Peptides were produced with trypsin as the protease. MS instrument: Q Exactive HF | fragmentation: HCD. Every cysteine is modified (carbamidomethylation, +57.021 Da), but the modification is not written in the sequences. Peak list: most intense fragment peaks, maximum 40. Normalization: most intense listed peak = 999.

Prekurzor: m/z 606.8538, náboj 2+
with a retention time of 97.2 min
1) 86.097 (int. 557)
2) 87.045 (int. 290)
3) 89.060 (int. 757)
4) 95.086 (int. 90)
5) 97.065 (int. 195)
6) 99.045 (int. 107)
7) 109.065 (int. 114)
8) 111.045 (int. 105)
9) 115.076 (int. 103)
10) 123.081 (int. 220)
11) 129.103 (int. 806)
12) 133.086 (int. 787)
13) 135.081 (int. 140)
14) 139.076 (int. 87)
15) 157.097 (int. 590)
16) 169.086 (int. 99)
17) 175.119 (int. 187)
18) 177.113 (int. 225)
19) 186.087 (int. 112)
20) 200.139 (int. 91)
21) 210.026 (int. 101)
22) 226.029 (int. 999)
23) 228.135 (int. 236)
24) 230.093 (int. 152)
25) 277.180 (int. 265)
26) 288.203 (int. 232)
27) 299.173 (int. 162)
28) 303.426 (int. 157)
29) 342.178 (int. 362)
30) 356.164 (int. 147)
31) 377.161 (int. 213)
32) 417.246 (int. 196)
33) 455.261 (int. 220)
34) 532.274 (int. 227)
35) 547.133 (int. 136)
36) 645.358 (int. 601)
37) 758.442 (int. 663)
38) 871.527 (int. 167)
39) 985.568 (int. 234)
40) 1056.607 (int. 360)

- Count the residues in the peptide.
  The peptide has 10 residues.

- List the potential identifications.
  (+43.01)-IANLLLDEIR
How sure: 90%
Alternatives: none

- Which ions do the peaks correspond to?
  - a1, 129.10
- y6, 758.44
- y5, 645.36
- b1, 157.10
- imm L/I, 86.10
- b3, 342.18
- y9, 1056.61
- b2, 228.14
- y8, 985.57
- y2, 288.20
- y4, 532.27
- b4, 455.26
- y3, 417.25
- y1, 175.12
- y7, 871.53
- int ANL, 299.17
- int AN, 186.09
- a2, 200.14